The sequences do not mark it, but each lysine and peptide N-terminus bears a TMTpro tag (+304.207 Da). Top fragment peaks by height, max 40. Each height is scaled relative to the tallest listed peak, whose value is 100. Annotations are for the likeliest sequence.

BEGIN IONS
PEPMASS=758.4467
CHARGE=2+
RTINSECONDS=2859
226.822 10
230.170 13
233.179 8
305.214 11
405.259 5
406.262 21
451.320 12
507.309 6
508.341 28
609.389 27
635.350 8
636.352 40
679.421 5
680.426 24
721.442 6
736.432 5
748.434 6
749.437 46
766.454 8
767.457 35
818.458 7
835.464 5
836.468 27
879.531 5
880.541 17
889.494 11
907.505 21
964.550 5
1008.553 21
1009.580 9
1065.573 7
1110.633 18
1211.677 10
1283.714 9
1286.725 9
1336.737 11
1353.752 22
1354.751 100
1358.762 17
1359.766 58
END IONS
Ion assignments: 305.21 (whole tag), 406.26 (b1), 451.32 (y1), 507.31 (b2), 508.34 (y2), 609.39 (y3), 636.35 (b3), 680.43 (y4), 721.44 (a4), 749.44 (b4), 767.46 (y5), 818.46 (b5-H2O), 836.47 (b5), 880.54 (y6), 889.49 (b6-H2O), 907.51 (b6), 1008.55 (b7), 1009.58 (y7), 1065.57 (b8), 1110.63 (y8)
Sequence: TTELSATGK
Conf.: 0.99
PTMs: only the fixed ones | Error: -0.8 ppm | Matched intensity: 55% | Cleavages seen: 8 of 8 | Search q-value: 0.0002 | Protein match: Porin (Bd0425, Q6MQN6) | Position in protein: 189-197 | Measured neutral mass: 1514.879 Da | Residues whose order the peaks leave open: none

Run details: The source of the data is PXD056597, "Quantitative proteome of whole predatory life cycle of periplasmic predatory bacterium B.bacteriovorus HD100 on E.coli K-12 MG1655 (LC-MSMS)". organism=Bdellovibrio bacteriovorus HD100. The sample: strain: HD100 and K-12 MG1655; material: cell pellet; genotype: wild type; medium: Ca/HEPES buffer. For digestion, trypsin was used. Acquired on Orbitrap Fusion Lumos.